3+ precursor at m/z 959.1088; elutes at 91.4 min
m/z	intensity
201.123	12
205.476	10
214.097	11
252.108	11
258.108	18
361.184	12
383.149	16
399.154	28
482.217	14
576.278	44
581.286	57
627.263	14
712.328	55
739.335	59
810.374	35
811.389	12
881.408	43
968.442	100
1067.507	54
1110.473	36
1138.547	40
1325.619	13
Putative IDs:
  NHMVVMPDADIDAAADAAVSAAYGSAGER	0.99
Mods: none | Chemical formula: C119H187N35O44S2 | Precursor error: +4.6 ppm | Share of listed intensity explained: 88% | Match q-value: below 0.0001
Marked peaks:
252.11,b2
258.11,internal DAA
361.18,y3
383.15,b3
482.22,b4
576.28,y6
581.29,b5
627.26,internal PDADID
712.33,b6
739.34,y7
810.37,y8
881.41,y9
968.44,y10
1067.51,y11
1110.47,b10
1138.55,y12

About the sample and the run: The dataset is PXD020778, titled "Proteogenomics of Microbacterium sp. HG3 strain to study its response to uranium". Species: Microbacterium sp. The sample: strain: HG3. The peptides come from proteins digested with trypsin. Instrument | Q Exactive HF.